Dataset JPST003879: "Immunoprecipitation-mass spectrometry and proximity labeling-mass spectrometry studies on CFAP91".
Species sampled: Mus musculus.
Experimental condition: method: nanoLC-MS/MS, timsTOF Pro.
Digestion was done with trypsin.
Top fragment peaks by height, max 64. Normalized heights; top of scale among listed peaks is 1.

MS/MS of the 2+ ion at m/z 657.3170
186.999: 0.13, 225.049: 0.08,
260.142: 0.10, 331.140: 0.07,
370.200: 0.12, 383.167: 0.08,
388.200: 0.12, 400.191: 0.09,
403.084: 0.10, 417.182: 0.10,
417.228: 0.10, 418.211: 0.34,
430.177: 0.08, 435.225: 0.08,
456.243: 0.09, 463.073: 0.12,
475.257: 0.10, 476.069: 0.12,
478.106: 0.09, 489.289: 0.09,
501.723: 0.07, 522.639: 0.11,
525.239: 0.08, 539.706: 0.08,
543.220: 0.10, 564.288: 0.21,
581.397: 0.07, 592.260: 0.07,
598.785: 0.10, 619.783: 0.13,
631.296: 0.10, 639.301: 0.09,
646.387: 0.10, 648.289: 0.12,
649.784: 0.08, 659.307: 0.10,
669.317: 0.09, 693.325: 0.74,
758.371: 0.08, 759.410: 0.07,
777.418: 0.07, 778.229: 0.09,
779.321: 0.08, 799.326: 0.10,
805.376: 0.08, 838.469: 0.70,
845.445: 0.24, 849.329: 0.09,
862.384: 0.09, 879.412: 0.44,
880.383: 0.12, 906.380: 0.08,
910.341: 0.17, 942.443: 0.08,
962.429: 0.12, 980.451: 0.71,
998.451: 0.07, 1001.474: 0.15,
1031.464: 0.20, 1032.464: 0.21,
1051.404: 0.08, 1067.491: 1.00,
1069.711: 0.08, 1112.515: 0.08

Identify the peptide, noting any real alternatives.
FVSTWEFQNR
Certainty: 99%

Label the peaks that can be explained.
y3-NH3 at 400.19, y3 at 417.23, b4 at 435.23, y8-H2O^2 at 525.24, y4 at 564.29, y5 at 693.33, y6-NH3 at 862.38, y6 at 879.41, y7 at 980.45, y8 at 1067.49

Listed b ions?
b4.

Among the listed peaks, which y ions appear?
y3, y4, y5, y6, y7 and y8.

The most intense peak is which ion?
m/z 1067.491 is identified as y8, representing the last 8 residues (STWEFQNR), charge 1+.

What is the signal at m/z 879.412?
What appears at m/z 879.412 is y6, namely the last 6 residues (WEFQNR), charge 1+.